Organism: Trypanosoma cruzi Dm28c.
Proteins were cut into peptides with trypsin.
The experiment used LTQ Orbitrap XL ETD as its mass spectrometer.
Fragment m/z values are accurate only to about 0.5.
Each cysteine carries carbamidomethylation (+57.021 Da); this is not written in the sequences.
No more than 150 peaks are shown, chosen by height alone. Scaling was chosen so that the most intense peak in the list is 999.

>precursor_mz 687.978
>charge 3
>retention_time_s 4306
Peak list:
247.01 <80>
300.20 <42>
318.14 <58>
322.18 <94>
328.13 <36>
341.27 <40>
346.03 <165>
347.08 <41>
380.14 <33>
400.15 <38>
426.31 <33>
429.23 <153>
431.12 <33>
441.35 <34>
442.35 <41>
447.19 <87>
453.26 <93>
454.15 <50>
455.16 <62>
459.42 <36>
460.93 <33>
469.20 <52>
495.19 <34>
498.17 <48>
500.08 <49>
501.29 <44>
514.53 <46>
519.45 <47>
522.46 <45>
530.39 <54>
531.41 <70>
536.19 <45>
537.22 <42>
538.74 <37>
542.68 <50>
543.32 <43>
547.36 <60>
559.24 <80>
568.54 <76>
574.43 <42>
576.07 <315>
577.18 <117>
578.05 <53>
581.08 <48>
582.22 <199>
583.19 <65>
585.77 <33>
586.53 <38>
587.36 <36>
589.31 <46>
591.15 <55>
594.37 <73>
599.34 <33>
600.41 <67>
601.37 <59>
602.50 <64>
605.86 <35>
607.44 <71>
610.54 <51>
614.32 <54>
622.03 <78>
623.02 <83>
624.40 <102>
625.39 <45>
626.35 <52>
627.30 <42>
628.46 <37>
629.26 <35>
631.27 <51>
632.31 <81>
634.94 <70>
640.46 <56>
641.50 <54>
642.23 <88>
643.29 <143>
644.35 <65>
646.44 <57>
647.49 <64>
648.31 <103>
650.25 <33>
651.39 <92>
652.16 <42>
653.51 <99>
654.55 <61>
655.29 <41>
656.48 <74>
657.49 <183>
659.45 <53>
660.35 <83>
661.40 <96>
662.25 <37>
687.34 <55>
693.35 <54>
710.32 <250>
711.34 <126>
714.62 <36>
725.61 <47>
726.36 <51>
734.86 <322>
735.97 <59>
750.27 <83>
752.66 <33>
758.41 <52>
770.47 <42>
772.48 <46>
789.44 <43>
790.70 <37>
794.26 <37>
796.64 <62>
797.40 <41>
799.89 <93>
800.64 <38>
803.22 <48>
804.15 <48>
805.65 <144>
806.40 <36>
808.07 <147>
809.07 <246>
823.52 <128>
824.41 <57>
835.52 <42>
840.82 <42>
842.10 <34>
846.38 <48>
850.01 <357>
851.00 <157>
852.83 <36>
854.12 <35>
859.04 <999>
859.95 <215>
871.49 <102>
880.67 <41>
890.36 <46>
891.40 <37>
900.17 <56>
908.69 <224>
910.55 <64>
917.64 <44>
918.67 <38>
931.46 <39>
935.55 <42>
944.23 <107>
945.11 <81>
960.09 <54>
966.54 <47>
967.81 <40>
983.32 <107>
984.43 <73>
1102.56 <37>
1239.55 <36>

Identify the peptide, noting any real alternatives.
(fo)-M(ox)AVTFVGNNTCIQEMFR (prob. 0.85)

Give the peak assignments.
322.18 -> y2, 453.26 -> y3, 582.22 -> y4, 710.32 -> y5, 823.52 -> y6, 983.32 -> y7, 734.86 -> y12^2, 859.04 -> y14^2, 908.69 -> y15^2, 247.01 -> b2, 346.03 -> b3, 447.19 -> b4, 750.27 -> b7, 1239.55 -> b11, 805.65 -> b14^2, 850.01 -> y14-H2O^2, 429.23 -> b4-H2O, 576.07 -> b5-H2O, 944.23 -> y16^2 or b16^2, 577.18 -> b5-H2O iso1, 583.19 -> y4 iso1, 711.34 -> y5 iso1, 824.41 -> y6 iso1, 984.43 -> y7 iso1

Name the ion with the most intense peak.
mz=859.04; ion=y14^2; description=the last 14 residues (TFVGNNTCIQEMFR), charge 2+

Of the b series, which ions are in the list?
b2, b3, b4, b7, b11 and b14.

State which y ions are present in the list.
y2, y3, y4, y5, y6, y7, y12, y14 and y15.

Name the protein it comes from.
Tubulin beta chain (P08562), residues 363 to 379 (shared; other genes: 9).